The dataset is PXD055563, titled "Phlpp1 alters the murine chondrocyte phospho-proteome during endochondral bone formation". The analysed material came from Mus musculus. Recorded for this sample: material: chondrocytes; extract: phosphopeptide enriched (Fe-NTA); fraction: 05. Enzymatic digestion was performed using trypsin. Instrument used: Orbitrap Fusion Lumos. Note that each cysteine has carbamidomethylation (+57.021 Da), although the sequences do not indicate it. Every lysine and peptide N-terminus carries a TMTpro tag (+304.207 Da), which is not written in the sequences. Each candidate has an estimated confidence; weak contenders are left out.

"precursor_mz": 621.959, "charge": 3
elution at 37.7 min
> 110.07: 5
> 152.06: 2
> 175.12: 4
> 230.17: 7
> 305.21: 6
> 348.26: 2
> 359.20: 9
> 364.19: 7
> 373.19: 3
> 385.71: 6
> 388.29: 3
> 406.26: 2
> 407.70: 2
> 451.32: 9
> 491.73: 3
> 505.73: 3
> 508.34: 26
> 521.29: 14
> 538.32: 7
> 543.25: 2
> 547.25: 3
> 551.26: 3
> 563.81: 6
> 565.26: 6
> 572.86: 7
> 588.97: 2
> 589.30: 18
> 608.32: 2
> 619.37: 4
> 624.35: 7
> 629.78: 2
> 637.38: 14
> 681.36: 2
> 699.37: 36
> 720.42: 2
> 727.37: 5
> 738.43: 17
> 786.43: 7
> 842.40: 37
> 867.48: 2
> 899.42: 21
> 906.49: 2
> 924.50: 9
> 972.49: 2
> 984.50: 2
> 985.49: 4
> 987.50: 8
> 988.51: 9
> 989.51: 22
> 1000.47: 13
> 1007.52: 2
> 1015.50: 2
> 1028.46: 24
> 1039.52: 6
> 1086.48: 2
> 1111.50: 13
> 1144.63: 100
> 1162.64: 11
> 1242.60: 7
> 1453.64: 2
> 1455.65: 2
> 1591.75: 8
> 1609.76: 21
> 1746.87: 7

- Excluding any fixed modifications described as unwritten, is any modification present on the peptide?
  Yes. On the peptide: phosphorylation on S3.

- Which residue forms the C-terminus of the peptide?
  K, lysine.

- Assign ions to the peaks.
  y1 +K at 451.32; y2 +G at 508.34; y3 +E at 637.38; y4 +T at 738.43; y5 +E at 867.48; y6 +G at 924.50; y7 +D at 1039.52; b1 +T at 406.26; b2 +D at 521.29; y3-18 at 619.37; y4-18 at 720.42; y6-18 at 906.49; b4-98 at 727.37; b4-98^2 at 364.19; b5-98 at 842.40; b6-98 at 899.42; b7-98 at 1028.46; b8-98^2 at 565.26; b9-98^2 at 629.78; precursor-98^3 at 589.30; H immonium at 110.07; whole tag at 305.21

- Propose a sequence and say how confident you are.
  - TDS[Phospho]HDGETEGK - very strong

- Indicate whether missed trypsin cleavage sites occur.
  There are none.

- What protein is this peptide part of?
  Docking protein 1 (Dok1, P97465), residues 267 to 277.